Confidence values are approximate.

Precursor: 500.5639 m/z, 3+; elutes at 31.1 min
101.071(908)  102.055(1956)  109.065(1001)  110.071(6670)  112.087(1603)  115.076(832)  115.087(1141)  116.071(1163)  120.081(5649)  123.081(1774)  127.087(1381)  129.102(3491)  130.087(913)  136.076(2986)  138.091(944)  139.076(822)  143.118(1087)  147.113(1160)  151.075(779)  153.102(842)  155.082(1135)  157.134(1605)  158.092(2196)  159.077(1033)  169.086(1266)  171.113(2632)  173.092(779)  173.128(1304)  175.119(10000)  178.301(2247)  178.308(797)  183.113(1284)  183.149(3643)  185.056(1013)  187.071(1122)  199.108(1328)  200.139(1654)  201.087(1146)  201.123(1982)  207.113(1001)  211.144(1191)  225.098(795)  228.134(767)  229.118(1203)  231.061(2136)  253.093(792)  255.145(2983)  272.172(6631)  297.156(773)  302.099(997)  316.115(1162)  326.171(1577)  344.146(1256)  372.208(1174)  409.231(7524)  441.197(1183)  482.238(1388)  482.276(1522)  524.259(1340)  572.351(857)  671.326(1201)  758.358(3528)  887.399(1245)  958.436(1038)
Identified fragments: [(175.12, "y1"), (272.17, "y2"), (409.23, "y3"), (524.26, "y4"), (671.33, "y5"), (758.36, "y6"), (887.40, "y7"), (958.44, "y8"), (199.11, "b2"), (158.09, "y1-NH3"), (255.15, "y2-NH3"), (171.11, "a2"), (159.08, "int DA-CO"), (173.09, "int AE-CO"), (183.15, "int PL-CO"), (187.07, "int DA"), (201.09, "int AE"), (201.12, "int LD-CO"), (211.14, "int PL"), (225.10, "int DH-CO"), (229.12, "int LD"), (231.06, "int DD"), (253.09, "int DH"), (302.10, "int DDA"), (316.12, "int DAE"), (326.17, "int PLD"), (344.15, "int LDD"), (441.20, "int PLDD"), (102.06, "imm(E)"), (110.07, "imm(H)"), (112.09, "imm(R-NH3)"), (120.08, "imm(F)")]
First choice: TPLDDAESFDHPR
Confidence: very strong
Explained intensity: 66% | Bond coverage: 9 of 12 | From protein: glutaminase (O3P69_016770, A0AAW0SZF9) | Location: 992-1004 | Observed mass: 1498.670 Da | Residues the ladder does not order: T1-P2, L3-D5

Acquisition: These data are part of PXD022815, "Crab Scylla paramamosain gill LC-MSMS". Source organism: Scylla paramamosain. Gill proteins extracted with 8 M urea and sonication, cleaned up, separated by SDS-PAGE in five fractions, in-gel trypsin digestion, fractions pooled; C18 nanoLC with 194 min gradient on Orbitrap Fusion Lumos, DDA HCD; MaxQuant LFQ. Peptides were generated by digestion with trypsin. Acquired on Orbitrap Fusion Lumos with HCD.